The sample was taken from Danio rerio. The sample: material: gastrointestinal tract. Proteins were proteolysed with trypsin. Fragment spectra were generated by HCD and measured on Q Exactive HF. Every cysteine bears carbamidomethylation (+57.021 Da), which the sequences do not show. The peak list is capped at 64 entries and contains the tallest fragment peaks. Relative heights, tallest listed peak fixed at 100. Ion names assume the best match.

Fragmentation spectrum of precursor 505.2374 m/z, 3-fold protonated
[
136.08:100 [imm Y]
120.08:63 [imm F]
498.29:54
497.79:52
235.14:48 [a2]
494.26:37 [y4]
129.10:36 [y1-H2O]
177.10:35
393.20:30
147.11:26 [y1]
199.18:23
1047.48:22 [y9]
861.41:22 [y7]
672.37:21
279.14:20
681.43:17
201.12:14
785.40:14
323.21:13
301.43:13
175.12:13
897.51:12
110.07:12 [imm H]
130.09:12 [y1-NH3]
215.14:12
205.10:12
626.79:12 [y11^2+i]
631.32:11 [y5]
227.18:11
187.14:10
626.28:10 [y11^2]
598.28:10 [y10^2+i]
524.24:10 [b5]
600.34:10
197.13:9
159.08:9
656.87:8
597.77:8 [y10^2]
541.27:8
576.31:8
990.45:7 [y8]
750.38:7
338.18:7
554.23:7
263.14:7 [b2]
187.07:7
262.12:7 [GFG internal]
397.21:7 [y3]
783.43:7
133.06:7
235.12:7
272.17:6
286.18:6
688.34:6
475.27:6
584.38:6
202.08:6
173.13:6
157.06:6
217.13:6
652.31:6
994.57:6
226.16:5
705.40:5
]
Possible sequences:
  VYGFGETEHPSYK (confident)
Mods: none
Elemental formula: C70H96N16O22
Monoisotopic mass: 1512.6885 Da
Matched intensity: 46%
Bonds covered: 9 of 12
Species: Danio rerio
Measured neutral mass: 1512.690 Da
Specificity: one end was not made by the enzyme
Residues the ladder does not order: V1-Y2, T7-E8, S11-Y12